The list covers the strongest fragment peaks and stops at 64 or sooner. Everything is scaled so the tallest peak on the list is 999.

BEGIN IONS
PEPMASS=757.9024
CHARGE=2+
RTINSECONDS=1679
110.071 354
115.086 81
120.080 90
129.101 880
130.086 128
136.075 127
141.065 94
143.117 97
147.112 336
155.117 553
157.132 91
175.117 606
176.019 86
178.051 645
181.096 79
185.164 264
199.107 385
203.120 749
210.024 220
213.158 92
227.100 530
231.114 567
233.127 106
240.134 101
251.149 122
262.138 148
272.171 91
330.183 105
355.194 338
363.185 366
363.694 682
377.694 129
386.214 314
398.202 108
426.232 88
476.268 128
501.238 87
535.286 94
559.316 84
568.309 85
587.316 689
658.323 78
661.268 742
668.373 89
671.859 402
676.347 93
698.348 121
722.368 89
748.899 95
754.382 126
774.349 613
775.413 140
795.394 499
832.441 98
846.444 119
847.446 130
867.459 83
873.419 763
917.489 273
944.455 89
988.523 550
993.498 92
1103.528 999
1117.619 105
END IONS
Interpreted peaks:
- y1 +K, 147.112
- y2 +D, 262.138
- y3 +T, 363.185
- y4 +L, 476.268
- y6 +AE, 676.347
- y7 +V, 775.413
- y8 +A, 846.444
- y9 +A, 917.489
- y10 +A, 988.523
- y13++ +PEK, 671.859
- y1-H2O, 129.101
- y1-NH3, 130.086
- parent-H2O++, 748.899
Sequences that fit:
* ATPEKAAAVAELTDK 0.99
Chemical formula: C65H111N17O24
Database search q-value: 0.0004
Species: Streptomyces coelicolor

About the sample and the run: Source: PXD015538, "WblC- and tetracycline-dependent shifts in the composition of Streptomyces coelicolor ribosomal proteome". Sample species: Streptomyces coelicolor A3(2). Experimental condition: strain: A3(2); material: 70S ribosome fraction; genotype: wblC deletion mutant; treatment: tetracycline; dose: 0.25 µg/ml; time: 2 h. Digestion protease: trypsin. Spectra from Q Exactive, fragmentation method HCD.